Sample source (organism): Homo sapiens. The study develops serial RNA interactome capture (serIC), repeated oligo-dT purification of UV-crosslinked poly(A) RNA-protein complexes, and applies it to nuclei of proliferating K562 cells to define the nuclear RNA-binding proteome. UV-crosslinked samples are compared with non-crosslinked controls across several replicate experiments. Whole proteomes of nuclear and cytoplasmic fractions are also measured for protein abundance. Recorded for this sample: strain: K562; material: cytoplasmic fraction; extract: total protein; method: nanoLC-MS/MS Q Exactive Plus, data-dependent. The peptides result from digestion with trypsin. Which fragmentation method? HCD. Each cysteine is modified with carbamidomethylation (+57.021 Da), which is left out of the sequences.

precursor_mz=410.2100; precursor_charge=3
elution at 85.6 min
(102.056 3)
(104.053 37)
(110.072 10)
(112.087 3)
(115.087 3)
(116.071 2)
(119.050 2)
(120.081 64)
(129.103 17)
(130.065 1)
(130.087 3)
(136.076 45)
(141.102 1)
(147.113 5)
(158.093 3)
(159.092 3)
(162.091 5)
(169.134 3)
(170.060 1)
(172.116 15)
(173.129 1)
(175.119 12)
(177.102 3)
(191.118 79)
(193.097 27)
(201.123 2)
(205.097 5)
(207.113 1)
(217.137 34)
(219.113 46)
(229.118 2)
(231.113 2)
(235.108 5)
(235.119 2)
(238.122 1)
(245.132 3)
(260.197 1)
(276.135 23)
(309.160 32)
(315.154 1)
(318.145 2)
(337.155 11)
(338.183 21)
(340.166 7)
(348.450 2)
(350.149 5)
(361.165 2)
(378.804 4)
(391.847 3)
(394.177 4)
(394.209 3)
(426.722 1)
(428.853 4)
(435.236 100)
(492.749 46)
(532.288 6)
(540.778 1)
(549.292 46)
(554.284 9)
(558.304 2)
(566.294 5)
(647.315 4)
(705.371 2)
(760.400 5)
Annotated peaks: 175.119 (y1), 338.183 (y2), 566.294 (y4), 435.236 (y6^2+), 492.749 (y7^2+), 549.292 (y8^2+), 245.132 (b2), 158.093 (y1-NH3), 705.371 (y5-NH3), 426.722 (y6-NH3^2+), 540.778 (y8-NH3^2+), 217.137 (a2), 201.123 (int(LD-CO)), 229.118 (int(LD)), 532.288 (int(LDFR)), 102.056 (immonium E), 104.053 (immonium M), 112.087 (immonium R-NH3), 120.081 (immonium F), 136.076 (immonium Y)
Peptide: MLDFRVEYR
Chance of being right: 0.99
Modifications: none | Formula: C55H85N15O15S | Precursor mass error: +0.9 ppm | Intensity explained: 54% | Cleavages seen: 6 of 8 | Protein's organism: Homo sapiens | Precursor neutral mass: 1227.608 Da